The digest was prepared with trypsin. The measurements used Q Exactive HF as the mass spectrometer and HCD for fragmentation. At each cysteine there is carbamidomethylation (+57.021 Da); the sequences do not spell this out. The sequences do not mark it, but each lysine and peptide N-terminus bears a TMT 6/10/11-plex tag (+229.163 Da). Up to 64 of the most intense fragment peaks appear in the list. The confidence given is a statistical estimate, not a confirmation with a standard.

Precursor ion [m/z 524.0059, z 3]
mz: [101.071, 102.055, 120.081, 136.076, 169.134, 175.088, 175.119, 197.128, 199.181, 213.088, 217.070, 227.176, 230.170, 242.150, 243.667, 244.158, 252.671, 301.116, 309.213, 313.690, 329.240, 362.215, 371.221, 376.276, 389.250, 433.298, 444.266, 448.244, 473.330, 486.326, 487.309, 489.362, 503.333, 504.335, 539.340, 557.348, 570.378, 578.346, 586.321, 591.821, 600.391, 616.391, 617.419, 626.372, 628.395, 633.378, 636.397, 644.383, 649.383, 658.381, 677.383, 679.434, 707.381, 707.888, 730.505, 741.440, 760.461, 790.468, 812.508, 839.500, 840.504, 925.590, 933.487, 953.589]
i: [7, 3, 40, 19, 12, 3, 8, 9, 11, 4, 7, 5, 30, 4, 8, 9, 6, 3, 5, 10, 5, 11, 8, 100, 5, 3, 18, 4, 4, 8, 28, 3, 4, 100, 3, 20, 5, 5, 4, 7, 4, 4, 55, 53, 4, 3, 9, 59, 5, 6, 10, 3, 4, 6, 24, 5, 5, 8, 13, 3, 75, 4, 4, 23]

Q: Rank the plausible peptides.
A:
* VDISPVLLQK (confident, 99%)

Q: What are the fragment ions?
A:
imm(Q): 101.071
internal-PV-CO: 169.134
internal-PV: 197.128
internal-LL-CO: 199.181
internal-LL: 227.176
cleaved tag: 230.170
internal-LQ: 242.150
y2-NH3 2+: 244.158
y2 2+: 252.671
y3 2+: 309.213
b1: 329.240
y1: 376.276
b2: 444.266
y2-H2O: 486.326
y2-NH3: 487.309
y2: 504.335
b3-H2O: 539.340
b3: 557.348
y3-NH3: 600.391
a4: 616.391
y3: 617.419
b4-H2O: 626.372
b4: 644.383
y4: 730.505
b5: 741.440
a6: 812.508
b6: 840.504
a7: 925.590
b7: 953.589

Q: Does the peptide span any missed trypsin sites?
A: It has none.

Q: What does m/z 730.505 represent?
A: m/z 730.505 corresponds to y4, i.e. the last 4 residues (LLQK), charge 1+.